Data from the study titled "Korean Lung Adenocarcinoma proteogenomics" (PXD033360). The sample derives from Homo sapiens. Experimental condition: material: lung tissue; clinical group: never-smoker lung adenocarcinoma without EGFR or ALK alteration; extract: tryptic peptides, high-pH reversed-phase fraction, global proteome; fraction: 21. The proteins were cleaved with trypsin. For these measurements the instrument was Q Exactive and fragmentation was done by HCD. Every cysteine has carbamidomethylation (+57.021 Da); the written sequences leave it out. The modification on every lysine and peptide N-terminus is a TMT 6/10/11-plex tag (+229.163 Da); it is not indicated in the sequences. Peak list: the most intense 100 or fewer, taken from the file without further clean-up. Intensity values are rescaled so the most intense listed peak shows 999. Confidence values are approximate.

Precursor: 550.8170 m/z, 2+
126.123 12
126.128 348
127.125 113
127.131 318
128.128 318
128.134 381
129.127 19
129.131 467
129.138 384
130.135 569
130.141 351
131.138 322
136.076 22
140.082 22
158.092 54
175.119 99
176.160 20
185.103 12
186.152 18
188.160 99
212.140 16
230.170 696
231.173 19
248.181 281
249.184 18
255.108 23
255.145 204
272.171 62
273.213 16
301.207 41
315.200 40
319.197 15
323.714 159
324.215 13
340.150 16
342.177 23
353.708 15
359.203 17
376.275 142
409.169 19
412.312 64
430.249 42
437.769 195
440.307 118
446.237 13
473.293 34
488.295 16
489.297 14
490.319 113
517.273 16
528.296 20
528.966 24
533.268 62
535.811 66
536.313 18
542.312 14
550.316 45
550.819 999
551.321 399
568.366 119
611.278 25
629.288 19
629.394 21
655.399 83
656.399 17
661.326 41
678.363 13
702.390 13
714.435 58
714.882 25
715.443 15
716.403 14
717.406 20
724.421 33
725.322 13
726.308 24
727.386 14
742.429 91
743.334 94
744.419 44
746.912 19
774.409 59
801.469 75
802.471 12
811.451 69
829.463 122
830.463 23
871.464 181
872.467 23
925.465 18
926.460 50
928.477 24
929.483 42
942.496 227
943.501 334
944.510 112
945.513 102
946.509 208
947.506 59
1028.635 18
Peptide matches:
* PLQSSSPR (0.99)
PTMs: only the fixed ones; Molecular formula: C44[13C]4H82N13[15N]O15; Mass error: +0.5 ppm; Matched intensity: 68%; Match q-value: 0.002; Species: Homo sapiens; Precursor neutral mass: 1099.619 Da
Interpreted peaks: 126.123 = reporter; 126.128 = reporter; 127.125 = reporter; 127.131 = reporter; 128.128 = reporter; 128.134 = reporter; 129.127 = reporter; 129.131 = reporter; 129.138 = reporter; 130.135 = reporter; 130.141 = reporter; 131.138 = reporter; 158.092 = y1-NH3; 175.119 = y1; 230.170 = intact tag; 231.173 = intact tag iso1; 255.145 = y2-NH3; 272.171 = y2; 342.177 = y3-NH3; 359.203 = y3; 412.312 = a2; 440.307 = b2; 446.237 = y4; 533.268 = y5; 550.819 = p(2+); 551.321 = p(2+) iso1; 568.366 = b3; 655.399 = b4; 656.399 = b4 iso1; 661.326 = y6; 714.435 = a5; 715.443 = a5 iso1; 724.421 = b5-H2O; 742.429 = b5; 774.409 = y7; 801.469 = a6; 802.471 = a6 iso1; 811.451 = b6-H2O; 829.463 = b6; 830.463 = b6 iso1